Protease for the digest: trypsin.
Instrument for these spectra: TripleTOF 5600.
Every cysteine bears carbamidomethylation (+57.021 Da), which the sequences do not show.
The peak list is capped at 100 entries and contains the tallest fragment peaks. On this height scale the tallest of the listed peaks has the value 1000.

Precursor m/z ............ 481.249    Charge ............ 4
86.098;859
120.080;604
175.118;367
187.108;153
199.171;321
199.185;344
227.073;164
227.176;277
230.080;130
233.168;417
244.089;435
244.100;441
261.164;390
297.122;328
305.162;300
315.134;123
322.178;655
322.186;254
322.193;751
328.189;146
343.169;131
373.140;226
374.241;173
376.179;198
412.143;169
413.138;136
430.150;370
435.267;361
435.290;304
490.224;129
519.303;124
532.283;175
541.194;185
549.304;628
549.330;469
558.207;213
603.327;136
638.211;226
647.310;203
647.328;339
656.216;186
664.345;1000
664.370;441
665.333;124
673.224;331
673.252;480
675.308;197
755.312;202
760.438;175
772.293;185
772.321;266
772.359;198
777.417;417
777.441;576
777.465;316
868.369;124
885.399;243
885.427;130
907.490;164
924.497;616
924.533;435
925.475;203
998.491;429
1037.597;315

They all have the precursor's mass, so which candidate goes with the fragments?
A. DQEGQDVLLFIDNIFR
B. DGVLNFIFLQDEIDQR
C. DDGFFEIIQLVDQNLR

Pick A, DQEGQDVLLFIDNIFR.

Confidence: 99%
Labelled peaks:
ion	m/z
immonium L/I	86.098
immonium F	120.080
y1	175.118
internal-LL	227.176
b2	244.089
y2-NH3	305.162
y2	322.186
internal-DVL	328.189
b3	373.140
internal-LLF	374.241
b4-H2O	412.143
b4-NH3	413.138
b4	430.150
y3	435.267
y4-NH3	532.283
b5-NH3	541.194
y4	549.304
b5	558.207
y5-NH3	647.310
b6-NH3	656.216
y5	664.345
b6	673.252
b7	772.321
y6	777.417
b8-NH3	868.369
b8	885.399
y7	924.497
b9	998.491
y8	1037.597